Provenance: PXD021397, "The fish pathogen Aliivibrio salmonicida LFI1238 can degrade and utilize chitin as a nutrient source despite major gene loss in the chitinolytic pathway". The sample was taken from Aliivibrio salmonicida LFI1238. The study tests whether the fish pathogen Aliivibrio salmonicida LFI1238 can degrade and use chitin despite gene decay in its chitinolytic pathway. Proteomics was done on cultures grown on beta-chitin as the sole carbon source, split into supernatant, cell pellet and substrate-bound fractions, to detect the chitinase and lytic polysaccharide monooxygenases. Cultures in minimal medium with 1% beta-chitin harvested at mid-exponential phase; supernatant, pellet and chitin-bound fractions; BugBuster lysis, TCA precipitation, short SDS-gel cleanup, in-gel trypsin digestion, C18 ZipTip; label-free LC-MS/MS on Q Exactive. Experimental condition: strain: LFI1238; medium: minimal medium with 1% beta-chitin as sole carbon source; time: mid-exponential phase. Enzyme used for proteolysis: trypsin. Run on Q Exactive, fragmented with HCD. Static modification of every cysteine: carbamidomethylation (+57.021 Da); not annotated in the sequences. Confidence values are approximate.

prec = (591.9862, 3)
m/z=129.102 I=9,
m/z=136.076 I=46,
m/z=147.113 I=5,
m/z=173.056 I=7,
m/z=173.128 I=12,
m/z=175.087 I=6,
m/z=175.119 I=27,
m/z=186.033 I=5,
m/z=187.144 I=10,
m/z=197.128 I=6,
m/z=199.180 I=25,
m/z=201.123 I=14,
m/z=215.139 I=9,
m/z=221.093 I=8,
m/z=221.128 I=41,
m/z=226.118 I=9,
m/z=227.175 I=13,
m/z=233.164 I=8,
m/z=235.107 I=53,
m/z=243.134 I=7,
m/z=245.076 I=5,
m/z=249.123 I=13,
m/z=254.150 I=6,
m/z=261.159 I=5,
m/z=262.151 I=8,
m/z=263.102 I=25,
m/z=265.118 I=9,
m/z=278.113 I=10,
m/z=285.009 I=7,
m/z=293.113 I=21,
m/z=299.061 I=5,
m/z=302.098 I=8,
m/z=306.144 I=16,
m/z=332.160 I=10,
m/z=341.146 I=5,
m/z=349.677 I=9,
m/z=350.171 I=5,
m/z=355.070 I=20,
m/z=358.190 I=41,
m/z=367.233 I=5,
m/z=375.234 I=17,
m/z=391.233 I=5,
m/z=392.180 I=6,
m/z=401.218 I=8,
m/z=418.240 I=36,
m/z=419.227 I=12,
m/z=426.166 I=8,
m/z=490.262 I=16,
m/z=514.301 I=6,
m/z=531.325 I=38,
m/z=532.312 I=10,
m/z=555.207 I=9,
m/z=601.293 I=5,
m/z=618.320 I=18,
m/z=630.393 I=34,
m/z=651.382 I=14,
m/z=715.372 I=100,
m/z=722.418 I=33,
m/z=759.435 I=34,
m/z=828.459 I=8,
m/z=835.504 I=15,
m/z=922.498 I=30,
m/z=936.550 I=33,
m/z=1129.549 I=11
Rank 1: ILSAFIGDELPQDTVR
Confidence: 99%
Not ruled out: none
PTMs: none | Elemental formula: C79H128N20O26 | Monoisotopic mass: 1772.9309 Da | Mass error: +3.3 ppm | Explained intensity: 33% | Cleavages seen: 9 of 15 | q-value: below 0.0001 | Measured neutral mass: 1772.937 Da
Peak assignments:
m/z=129.102 I=9 id=unassigned,
m/z=136.076 I=46 id=unassigned,
m/z=147.113 I=5 id=unassigned,
m/z=173.056 I=7 id=unassigned,
m/z=173.128 I=12 id=unassigned,
m/z=175.087 I=6 id=unassigned,
m/z=175.119 I=27 id=y1,
m/z=186.033 I=5 id=unassigned,
m/z=187.144 I=10 id=unassigned,
m/z=197.128 I=6 id=unassigned,
m/z=199.180 I=25 id=a2,
m/z=201.123 I=14 id=unassigned,
m/z=215.139 I=9 id=unassigned,
m/z=221.093 I=8 id=unassigned,
m/z=221.128 I=41 id=unassigned,
m/z=226.118 I=9 id=unassigned,
m/z=227.175 I=13 id=b2,
m/z=233.164 I=8 id=unassigned,
m/z=235.107 I=53 id=unassigned,
m/z=243.134 I=7 id=unassigned,
m/z=245.076 I=5 id=unassigned,
m/z=249.123 I=13 id=unassigned,
m/z=254.150 I=6 id=unassigned,
m/z=261.159 I=5 id=unassigned,
m/z=262.151 I=8 id=unassigned,
m/z=263.102 I=25 id=unassigned,
m/z=265.118 I=9 id=unassigned,
m/z=278.113 I=10 id=unassigned,
m/z=285.009 I=7 id=unassigned,
m/z=293.113 I=21 id=unassigned,
m/z=299.061 I=5 id=unassigned,
m/z=302.098 I=8 id=internal GDE,
m/z=306.144 I=16 id=internal SAF,
m/z=332.160 I=10 id=unassigned,
m/z=341.146 I=5 id=internal PQD,
m/z=349.677 I=9 id=y6-NH3++,
m/z=350.171 I=5 id=unassigned,
m/z=355.070 I=20 id=unassigned,
m/z=358.190 I=41 id=y6++,
m/z=367.233 I=5 id=b4-H2O,
m/z=375.234 I=17 id=y3,
m/z=391.233 I=5 id=unassigned,
m/z=392.180 I=6 id=unassigned,
m/z=401.218 I=8 id=unassigned,
m/z=418.240 I=36 id=unassigned,
m/z=419.227 I=12 id=internal LSAF,
m/z=426.166 I=8 id=unassigned,
m/z=490.262 I=16 id=y4,
m/z=514.301 I=6 id=b5-H2O,
m/z=531.325 I=38 id=unassigned,
m/z=532.312 I=10 id=b5,
m/z=555.207 I=9 id=unassigned,
m/z=601.293 I=5 id=y5-NH3,
m/z=618.320 I=18 id=y5,
m/z=630.393 I=34 id=unassigned,
m/z=651.382 I=14 id=unassigned,
m/z=715.372 I=100 id=y6,
m/z=722.418 I=33 id=unassigned,
m/z=759.435 I=34 id=unassigned,
m/z=828.459 I=8 id=y7,
m/z=835.504 I=15 id=unassigned,
m/z=922.498 I=30 id=unassigned,
m/z=936.550 I=33 id=unassigned,
m/z=1129.549 I=11 id=y10
Apparently also in the isolation window: DFYEVLGVSR, 2+, precursor 592.80. Ions: y2 = 262.151, b2 = 263.102, y4 = 418.240, b3 = 426.166, y5 = 531.325, b4 = 555.207, y6 = 630.393, y7 = 759.435, y8 = 922.498